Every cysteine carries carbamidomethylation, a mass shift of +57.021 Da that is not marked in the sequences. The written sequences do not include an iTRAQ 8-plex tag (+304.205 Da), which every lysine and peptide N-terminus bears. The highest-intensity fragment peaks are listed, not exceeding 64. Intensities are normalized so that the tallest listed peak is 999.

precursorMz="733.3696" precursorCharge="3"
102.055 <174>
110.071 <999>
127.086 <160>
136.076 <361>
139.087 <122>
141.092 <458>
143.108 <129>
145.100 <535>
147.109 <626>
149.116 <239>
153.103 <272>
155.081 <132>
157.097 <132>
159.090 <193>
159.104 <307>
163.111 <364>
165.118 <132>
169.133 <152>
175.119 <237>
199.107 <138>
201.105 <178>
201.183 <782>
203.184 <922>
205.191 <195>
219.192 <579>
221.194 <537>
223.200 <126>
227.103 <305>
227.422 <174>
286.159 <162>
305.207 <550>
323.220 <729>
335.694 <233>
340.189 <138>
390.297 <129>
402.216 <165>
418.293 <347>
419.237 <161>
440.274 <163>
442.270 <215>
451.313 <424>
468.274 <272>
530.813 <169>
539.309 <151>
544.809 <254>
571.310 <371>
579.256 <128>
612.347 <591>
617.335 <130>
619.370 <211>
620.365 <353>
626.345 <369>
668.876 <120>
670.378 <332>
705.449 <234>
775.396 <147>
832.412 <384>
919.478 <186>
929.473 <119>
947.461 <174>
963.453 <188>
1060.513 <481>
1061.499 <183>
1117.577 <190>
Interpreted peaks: y1 +R (175.119), y3 +PF (419.237), y6 +PVC (775.396), y7 +G (832.412), y8 +M (963.453), y9 +P (1060.513), b1 +H (442.270), b2 +E (571.310), b2 2+ (286.159), b3 +V (670.378), b3 2+ (335.694), y3-NH3 (402.216), imm(E) (102.055), imm(H) (110.071)
Sequences that fit:
1. HEVPELEPMGPVCPFR: 0.99
Mods: only the fixed ones
Share of listed intensity explained: 23%
Backbone bonds with an ion: 9 of 15
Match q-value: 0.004
Neutral mass: 2197.087 Da

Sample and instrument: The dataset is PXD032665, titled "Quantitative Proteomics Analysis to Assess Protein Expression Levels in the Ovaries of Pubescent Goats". Sampled organism(s): Capra hircus. The sample: strain: Anhui white goat; material: ovary; itraq mix: prepubertal and pubertal ovaries. Protease used: trypsin. The measurements were made on Q Exactive HF.